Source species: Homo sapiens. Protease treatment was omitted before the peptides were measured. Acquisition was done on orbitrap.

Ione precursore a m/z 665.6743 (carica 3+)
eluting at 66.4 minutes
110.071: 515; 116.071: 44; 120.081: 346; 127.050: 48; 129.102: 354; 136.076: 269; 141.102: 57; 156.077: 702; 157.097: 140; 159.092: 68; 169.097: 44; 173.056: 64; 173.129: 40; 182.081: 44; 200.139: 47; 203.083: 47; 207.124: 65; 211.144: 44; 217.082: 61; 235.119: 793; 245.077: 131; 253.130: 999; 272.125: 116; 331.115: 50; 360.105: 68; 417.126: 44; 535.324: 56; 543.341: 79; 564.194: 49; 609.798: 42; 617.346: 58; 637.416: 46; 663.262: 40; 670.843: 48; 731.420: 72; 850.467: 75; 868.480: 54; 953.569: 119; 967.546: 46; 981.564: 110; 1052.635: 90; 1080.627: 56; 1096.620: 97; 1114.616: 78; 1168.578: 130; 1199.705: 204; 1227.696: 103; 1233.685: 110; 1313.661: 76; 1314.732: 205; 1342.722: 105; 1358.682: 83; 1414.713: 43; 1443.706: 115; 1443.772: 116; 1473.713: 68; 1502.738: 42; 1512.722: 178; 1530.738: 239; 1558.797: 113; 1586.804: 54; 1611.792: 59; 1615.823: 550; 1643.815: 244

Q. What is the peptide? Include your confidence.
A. VGDEDFVHLRVFQSLPH, probability 99%

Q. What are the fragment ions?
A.
110.071 → immonium H
120.081 → immonium F
129.102 → a2
156.077 → y1
157.097 → b2
173.056 → int GD
211.144 → int LP
217.082 → int DE-CO
235.119 → y2-H2O
245.077 → int DE
253.130 → y2
272.125 → b3
360.105 → int DED
417.126 → int GDED
617.346 → y10++
663.262 → b6
1096.620 → y9
1168.578 → b10
1233.685 → y10
1314.732 → y11-H2O
1414.713 → b12
1611.792 → b14-H2O